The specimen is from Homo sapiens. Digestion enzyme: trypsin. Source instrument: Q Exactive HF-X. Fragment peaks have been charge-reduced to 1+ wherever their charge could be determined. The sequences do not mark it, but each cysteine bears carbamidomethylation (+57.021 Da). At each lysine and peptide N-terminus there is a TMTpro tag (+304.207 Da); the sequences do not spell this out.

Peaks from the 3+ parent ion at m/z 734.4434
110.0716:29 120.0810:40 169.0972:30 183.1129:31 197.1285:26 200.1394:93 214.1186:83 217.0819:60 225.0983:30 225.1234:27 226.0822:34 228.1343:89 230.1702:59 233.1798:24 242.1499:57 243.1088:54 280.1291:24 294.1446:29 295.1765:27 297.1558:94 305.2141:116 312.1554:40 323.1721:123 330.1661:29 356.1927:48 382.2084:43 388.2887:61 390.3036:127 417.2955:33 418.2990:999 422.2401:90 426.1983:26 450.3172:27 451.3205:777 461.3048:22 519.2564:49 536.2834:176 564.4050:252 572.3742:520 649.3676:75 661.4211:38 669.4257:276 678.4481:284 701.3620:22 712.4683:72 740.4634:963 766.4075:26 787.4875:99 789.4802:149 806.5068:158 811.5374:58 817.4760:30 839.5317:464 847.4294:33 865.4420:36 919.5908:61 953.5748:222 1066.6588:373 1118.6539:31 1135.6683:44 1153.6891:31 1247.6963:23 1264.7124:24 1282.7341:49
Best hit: LPGPAVNLSEIQNIK (prob. 99%)
Modifications: only the fixed ones; Theoretical neutral mass: 2200.3076 Da; Precursor mass error: +0.3 ppm; Explained intensity: 87%; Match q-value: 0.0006; Taxon: Homo sapiens; Observed mass: 2200.308 Da; Order taken from the database: P2-G3
Identified fragments:
110.0716 29 none
120.0810 40 none
169.0972 30 internal PA
183.1129 31 none
197.1285 26 none
200.1394 93 internal NL-CO
214.1186 83 internal VN
217.0819 60 internal SE
225.0983 30 none
225.1234 27 none
226.0822 34 none
228.1343 89 internal NL
230.1702 59 none
233.1798 24 none
242.1499 57 internal IQ
243.1088 54 internal QN
280.1291 24 none
294.1446 29 none
295.1765 27 none
297.1558 94 none
305.2141 116 tag ion
312.1554 40 internal LSE-H2O
323.1721 123 internal PGPA
330.1661 29 internal LSE
356.1927 48 internal IQN
382.2084 43 internal PAVN
388.2887 61 none
390.3036 127 a1
417.2955 33 none
418.2990 999 b1
422.2401 90 internal PGPAV
426.1983 26 none
450.3172 27 none
451.3205 777 y1
461.3048 22 none
519.2564 49 none
536.2834 176 internal PGPAVN
564.4050 252 y2
572.3742 520 b3
649.3676 75 none
661.4211 38 y3-NH3
669.4257 276 b4
678.4481 284 y3
701.3620 22 none
712.4683 72 a5
740.4634 963 b5
766.4075 26 none
787.4875 99 none
789.4802 149 y4-NH3
806.5068 158 y4
811.5374 58 a6
817.4760 30 none
839.5317 464 b6
847.4294 33 none
865.4420 36 none
919.5908 61 y5
953.5748 222 b7
1066.6588 373 b8
1118.6539 31 none
1135.6683 44 y7
1153.6891 31 b9
1247.6963 23 none
1264.7124 24 b10-H2O
1282.7341 49 b10